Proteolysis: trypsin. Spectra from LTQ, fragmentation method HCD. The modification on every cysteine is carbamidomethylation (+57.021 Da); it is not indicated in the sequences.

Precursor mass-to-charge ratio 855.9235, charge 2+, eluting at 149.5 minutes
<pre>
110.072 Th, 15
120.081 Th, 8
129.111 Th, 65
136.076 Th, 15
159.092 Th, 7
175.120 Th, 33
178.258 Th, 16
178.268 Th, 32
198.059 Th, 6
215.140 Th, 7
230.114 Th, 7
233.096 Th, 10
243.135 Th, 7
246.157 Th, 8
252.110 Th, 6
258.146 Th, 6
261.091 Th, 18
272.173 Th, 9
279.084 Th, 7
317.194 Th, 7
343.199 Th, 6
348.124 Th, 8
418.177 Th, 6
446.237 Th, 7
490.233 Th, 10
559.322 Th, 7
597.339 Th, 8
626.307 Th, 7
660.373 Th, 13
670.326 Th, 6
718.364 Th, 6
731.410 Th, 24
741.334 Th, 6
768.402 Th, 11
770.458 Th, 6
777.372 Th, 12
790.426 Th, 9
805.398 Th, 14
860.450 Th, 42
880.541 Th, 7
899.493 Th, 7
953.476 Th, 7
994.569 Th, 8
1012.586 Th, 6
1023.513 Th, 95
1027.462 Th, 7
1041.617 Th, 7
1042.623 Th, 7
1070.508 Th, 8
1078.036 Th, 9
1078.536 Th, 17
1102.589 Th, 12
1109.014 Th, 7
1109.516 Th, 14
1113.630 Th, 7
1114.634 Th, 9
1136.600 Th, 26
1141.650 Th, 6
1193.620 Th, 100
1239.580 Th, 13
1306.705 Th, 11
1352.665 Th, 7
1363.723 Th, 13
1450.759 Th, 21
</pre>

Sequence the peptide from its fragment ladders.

The precursor is at m/z 855.9235, its charge is 2+, and its neutral mass is 1709.832 Da.

The y ladder begins at 19.018 (water plus a proton) and is read from the C-terminus:
y1 175.120: +156.102 = R
y2 246.157: +71.037 = A
y3 317.194: +71.037 = A
y4 446.237: +129.043 = E
y5 559.322: +113.085 = L/I
y6 660.373: +101.051 = T
y7 731.410: +71.037 = A
y8 860.450: +129.040 = E
y9 1023.513: +163.063 = Y
y10 1136.600: +113.087 = L/I
y11 1193.620: +57.020 = G
y12 1306.705: +113.085 = L/I
y13 1363.723: +57.018 = G
y14 1450.759: +87.036 = S
Final y -> MH+: 260.08 = maybe E + M; order not shown

With a proton (1.007) as the starting point, the b ladder from the N-terminus reads:
b2 261.091: +260.084 = maybe E + M; order not shown
b3 348.124: +87.033 = S

So far the sequence reads {260.084}SGLGLYEATLEAAR, with masses in place of the unread parts. I and L are not distinguished.

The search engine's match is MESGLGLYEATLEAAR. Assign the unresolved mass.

The gap of 260.084 is ME, calculated 260.083.
Peptide mass: 1709.829 Da (calculated).

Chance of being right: 99%
Interpreted peaks:
175.12 → y1
246.16 → y2
317.19 → y3
446.24 → y4
559.32 → y5
660.37 → y6
731.41 → y7
860.45 → y8
1023.51 → y9
1136.60 → y10
1193.62 → y11
1306.71 → y12
1363.72 → y13
1450.76 → y14
261.09 → b2
348.12 → b3
670.33 → b7-H2O
233.10 → a2
215.14 → int(TL)
243.14 → int(LE)
258.15 → int(SGL)
136.08 → imm(Y)